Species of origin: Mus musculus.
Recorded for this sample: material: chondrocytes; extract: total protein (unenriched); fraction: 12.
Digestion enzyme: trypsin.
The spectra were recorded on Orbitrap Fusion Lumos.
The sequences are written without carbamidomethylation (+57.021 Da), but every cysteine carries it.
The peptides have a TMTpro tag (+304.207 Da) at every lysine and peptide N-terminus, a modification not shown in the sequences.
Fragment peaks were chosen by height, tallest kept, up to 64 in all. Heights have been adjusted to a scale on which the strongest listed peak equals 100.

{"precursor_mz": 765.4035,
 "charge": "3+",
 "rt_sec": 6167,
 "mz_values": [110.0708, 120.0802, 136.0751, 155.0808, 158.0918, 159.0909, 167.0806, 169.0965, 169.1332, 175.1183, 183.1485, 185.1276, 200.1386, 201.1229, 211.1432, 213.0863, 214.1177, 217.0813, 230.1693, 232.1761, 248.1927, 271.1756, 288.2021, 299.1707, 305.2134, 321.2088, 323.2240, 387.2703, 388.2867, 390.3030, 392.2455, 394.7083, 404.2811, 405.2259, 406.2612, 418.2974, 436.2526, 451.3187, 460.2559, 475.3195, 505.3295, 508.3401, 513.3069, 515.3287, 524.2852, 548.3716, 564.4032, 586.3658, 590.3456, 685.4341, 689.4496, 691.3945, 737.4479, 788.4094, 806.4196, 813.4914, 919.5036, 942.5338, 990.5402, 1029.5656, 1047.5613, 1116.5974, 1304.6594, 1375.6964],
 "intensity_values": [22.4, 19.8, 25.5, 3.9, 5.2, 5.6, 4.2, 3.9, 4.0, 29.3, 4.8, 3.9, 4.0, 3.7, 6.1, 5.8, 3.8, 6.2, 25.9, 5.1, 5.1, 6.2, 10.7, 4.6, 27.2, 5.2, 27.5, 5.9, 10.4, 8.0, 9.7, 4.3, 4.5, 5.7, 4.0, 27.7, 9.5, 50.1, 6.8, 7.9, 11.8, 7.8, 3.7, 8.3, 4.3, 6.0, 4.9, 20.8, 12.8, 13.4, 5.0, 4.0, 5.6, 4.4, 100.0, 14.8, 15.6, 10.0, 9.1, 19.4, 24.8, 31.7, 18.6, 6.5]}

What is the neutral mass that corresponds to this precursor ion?
Mass (neutral) 2293.189 Da, computed as (m/z − 1.00728) × 3.

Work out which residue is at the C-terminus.
R (arginine).

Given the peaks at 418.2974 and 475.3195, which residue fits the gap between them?
The match is glycine (G): gap 57.0221, residue mass 57.0215.

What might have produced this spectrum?
IGDTDLAGMSSEQVAQVLR
Confidence: very strong, 99%

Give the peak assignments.
| m/z | ion |
|---|---|
| 158.0918 | y1-NH3 |
| 175.1183 | y1 |
| 185.1276 | int(LA) |
| 217.0813 | int(DT) |
| 271.1756 | y2-NH3 |
| 288.2021 | y2 |
| 299.1707 | int(QVA) |
| 305.2134 | cleaved tag |
| 387.2703 | y3 |
| 390.3030 | a1 |
| 418.2974 | b1 |
| 475.3195 | b2 |
| 515.3287 | y4 |
| 586.3658 | y5 |
| 590.3456 | b3 |
| 685.4341 | y6 |
| 691.3945 | b4 |
| 788.4094 | b5-H2O |
| 806.4196 | b5 |
| 813.4914 | y7 |
| 919.5036 | b6 |
| 942.5338 | y8 |
| 990.5402 | b7 |
| 1029.5656 | y9 |
| 1047.5613 | b8 |
| 1116.5974 | y10 |
| 1304.6594 | y12 |
| 1375.6964 | y13 |

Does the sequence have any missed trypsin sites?
There are none.